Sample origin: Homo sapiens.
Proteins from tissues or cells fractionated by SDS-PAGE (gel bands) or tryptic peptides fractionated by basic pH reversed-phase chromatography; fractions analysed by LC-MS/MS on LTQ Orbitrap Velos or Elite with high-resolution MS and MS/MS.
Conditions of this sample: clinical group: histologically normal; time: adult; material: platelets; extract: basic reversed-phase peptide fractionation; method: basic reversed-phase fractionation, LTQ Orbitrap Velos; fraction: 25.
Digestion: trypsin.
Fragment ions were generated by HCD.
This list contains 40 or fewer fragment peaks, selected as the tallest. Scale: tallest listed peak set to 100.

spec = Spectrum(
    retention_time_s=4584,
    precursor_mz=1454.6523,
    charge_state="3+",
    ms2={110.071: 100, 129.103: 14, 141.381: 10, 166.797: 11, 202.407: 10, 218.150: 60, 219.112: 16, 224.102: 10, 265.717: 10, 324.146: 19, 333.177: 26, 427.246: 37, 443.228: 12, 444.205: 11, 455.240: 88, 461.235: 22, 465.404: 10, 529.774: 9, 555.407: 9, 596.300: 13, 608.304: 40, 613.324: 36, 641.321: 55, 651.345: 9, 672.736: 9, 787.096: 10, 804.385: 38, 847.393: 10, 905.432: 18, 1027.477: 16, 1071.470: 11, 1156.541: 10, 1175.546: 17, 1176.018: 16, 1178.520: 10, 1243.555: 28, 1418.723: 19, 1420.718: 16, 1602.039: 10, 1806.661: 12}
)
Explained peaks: 218.15 -> y(2) +AK | 333.18 -> y(3) +D | 461.24 -> y(4) +Q | 608.30 -> y(5) +F | 1027.48 -> y(8) +YQQ | 1243.56 -> y(10) +SE | 219.11 -> b(2) +AF | 455.24 -> b(4) +VH | 641.32 -> b(5) +W | 804.39 -> b(6) +Y | 905.43 -> b(7) +T | 1178.52 -> b(10) +SEG | 129.10 -> y(1)-H2O | 443.23 -> y(4)-H2O | 444.21 -> y(4)-NH3 | 847.39 -> y(7)-NH3 | 427.25 -> a(4) | 613.32 -> a(5) | 324.15 -> int HW | 110.07 -> imm(H)
Best candidate: AFVHWYTSEGMDINEFGEAENNIHDLVSEYQQFQDAK - 0.90
Chemical formula: C194H273N49O65S
Calculated mass: 4360.9284 Da
Precursor error: +1.5 ppm
Explained intensity: 74%
Cleavages seen: 12 of 36
Protein match: Tubulin beta-1 chain (TUBB1, Q9H4B7)
Protein positions: 393-429
Organism: Homo sapiens